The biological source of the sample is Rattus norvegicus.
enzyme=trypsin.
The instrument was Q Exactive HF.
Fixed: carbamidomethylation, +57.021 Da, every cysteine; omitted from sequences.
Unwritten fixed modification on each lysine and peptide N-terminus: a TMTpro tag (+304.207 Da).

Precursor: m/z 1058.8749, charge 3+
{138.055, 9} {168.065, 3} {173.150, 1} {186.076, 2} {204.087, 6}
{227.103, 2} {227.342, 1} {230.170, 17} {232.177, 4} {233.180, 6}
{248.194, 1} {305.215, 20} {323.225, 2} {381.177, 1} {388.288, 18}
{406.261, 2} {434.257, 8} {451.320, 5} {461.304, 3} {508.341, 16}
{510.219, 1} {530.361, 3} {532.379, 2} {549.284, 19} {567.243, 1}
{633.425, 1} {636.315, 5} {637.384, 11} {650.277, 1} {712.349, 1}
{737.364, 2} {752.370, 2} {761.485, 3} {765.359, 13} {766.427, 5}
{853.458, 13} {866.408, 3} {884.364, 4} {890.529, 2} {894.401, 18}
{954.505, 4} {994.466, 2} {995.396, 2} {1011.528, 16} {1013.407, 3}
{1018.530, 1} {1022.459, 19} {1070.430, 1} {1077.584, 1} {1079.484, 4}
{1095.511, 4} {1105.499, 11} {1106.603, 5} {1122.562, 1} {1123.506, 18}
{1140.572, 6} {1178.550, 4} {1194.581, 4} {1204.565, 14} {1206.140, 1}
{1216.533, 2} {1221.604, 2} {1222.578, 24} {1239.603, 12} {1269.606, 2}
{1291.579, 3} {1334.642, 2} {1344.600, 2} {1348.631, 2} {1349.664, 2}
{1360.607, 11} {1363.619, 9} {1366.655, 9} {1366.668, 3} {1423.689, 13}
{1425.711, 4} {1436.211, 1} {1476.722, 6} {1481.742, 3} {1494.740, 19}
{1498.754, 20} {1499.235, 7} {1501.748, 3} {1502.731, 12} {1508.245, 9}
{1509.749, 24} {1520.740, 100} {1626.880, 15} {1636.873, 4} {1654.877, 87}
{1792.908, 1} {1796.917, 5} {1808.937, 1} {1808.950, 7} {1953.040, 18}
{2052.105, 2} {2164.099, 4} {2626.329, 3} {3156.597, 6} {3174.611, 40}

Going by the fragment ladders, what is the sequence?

Neutral precursor mass: 3173.603 Da, from m/z 1058.8749 at charge 3+.

y ladder from the C-terminus, baseline water + proton = 19.018:
y1 451.320: +432.302 = K(+304.21)
y2 508.341: +57.021 = G
y3 637.384: +129.043 = E
y4 766.427: +129.043 = E
y5 853.458: +87.031 = S
y6 954.505: +101.047 = T
y7 1011.528: +57.023 = G
y8 1140.572: +129.044 = E
y9 1269.606: +129.034 = E
y10 1366.668: +97.062 = P
y11 1423.689: +57.021 = G
y12 1520.740: +97.051 = P
y13 1953.040: +432.300 = K(+304.21)
y14 2052.105: +99.065 = V
y 2626.329: +574.224 = an open gap
Step from the final y ion to the whole peptide (MH+): 548.28 = a gap (could be D + E, or M(+15.99) + P, after taking off the terminal +304.21, in either order)

b ladder from the N-terminus, baseline proton = 1.007:
b1 434.257: +433.250 = E with the terminal +304.21
b2 549.284: +115.027 = D
b3 636.315: +87.031 = S
b4 765.359: +129.044 = E
b5 894.401: +129.042 = E
b6 1022.459: +128.058 = Q
b7 1123.506: +101.047 = T
b8 1222.578: +99.072 = V
b9 1654.877: +432.299 = K(+304.21)
b11 1808.950: +154.073 = a gap (could be G + P, in either order)
b 2164.099: +355.149 = an open gap

Matched peptide: EDSEEQTVKPGPEEGTSEEGK. Calculated mass: 3173.603 Da.

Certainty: 0.99
Labelled peaks:
y1	451.320
y2	508.341
y3	637.384
y4	766.427
y5	853.458
y6	954.505
y7	1011.528
y8	1140.572
y9	1269.606
y10	1366.668
y11	1423.689
y11 2+	712.349
y12	1520.740
y13	1953.040
y14	2052.105
y19	2626.329
b1	434.257
b2	549.284
b3	636.315
b4	765.359
b5	894.401
b6	1022.459
b7	1123.506
b8	1222.578
b9	1654.877
b11	1808.950
b14	2164.099
y8-H2O	1122.562
y12-H2O	1502.731
b7-H2O	1105.499
b8-H2O	1204.565
b9-H2O	1636.873
a1	406.261
a4	737.364
a5	866.408
a6	994.466
a7	1095.511
a8	1194.581
a9	1626.880
precursor	3174.611
internal PE	227.103
internal PGPE	381.177
internal PGPEE	510.219
internal KP	530.361
internal VK	532.379
internal PGPEEG	567.243
internal TVK	633.425
internal QTVK	761.485
tag ion	305.215